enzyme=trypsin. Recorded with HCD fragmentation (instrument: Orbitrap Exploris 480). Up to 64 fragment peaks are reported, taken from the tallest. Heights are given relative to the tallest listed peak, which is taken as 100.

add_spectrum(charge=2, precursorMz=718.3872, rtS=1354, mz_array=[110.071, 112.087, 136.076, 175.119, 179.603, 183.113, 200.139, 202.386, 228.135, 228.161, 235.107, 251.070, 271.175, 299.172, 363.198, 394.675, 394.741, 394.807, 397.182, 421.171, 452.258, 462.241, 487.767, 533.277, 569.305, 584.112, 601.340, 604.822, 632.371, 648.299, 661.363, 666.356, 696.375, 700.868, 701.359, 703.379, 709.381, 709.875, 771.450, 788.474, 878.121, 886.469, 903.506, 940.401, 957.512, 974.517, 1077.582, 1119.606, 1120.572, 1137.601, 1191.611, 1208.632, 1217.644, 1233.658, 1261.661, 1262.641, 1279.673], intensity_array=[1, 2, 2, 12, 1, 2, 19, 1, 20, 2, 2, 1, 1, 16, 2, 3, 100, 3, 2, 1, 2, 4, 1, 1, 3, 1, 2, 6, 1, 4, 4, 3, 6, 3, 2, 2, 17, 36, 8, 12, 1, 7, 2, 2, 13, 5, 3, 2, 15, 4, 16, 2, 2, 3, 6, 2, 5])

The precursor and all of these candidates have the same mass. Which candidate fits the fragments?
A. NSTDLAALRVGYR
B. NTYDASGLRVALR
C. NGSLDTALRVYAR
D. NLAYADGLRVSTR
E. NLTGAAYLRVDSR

D, i.e. NLAYADGLRVSTR. Tally of matched b and y ions: 3 for A, 3 for B, 3 for C, 19 for D and 6 for E.

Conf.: 99%
Interpreted peaks: y1 (175.12) | y3 (363.20) | y7 (788.47) | y7 2+ (394.74) | y8 (903.51) | y8 2+ (452.26) | y9 2+ (487.77) | y10 (1137.60) | y10 2+ (569.31) | y11 (1208.63) | y11 2+ (604.82) | y12 2+ (661.36) | b2 (228.14) | b3 (299.17) | b4 (462.24) | b5 (533.28) | b6 (648.30) | b9 (974.52) | b12 (1261.66) | y5-NH3 (601.34) | y7-NH3 (771.45) | y8-NH3 (886.47) | y9-NH3 (957.51) | y10-H2O (1119.61) | y10-NH3 (1120.57) | y11-NH3 (1191.61) | a2 (200.14) | a3 (271.18) | a12 (1233.66) | precursor-H2O 2+ (709.38) | precursor-NH3 2+ (709.88) | int AY (235.11) | int AYAD (421.17) | immonium R-NH3 (112.09) | immonium Y (136.08)